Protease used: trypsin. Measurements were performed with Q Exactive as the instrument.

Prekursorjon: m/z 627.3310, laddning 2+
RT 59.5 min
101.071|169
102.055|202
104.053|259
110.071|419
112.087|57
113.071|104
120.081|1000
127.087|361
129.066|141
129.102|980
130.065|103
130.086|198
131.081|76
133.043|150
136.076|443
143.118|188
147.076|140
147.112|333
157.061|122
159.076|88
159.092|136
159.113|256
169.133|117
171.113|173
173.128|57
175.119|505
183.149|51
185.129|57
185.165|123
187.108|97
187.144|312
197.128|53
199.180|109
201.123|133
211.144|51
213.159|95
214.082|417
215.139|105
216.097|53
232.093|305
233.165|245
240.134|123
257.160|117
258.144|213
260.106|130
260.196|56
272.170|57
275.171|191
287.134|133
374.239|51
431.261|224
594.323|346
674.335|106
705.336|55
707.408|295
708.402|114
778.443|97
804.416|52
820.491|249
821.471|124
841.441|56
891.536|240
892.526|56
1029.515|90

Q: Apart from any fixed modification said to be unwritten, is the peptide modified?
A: No.

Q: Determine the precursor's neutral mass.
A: 1252.647 Da, from (m/z − 1.00728) × 2.

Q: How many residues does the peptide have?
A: It contains 12 residues.

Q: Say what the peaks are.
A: 147.11 (y1) | 275.17 (y2) | 374.24 (y3) | 431.26 (y4) | 594.32 (y5) | 707.41 (y6) | 820.49 (y7) | 891.54 (y8) | 232.09 (b3) | 129.10 (y1-H2O) | 130.09 (y1-NH3) | 257.16 (y2-H2O) | 258.14 (y2-NH3) | 157.06 (b2-H2O) | 214.08 (b3-H2O) | 147.08 (a2) | 260.11 (int(GMA)) | 101.07 (immonium Q) | 104.05 (immonium M) | 136.08 (immonium Y)

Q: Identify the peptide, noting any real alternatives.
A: SSGMALLYGVQK (0.99)

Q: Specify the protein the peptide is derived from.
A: Glutathione synthetase (DPMN_140667, A0A9D4G854), residues 20 to 31.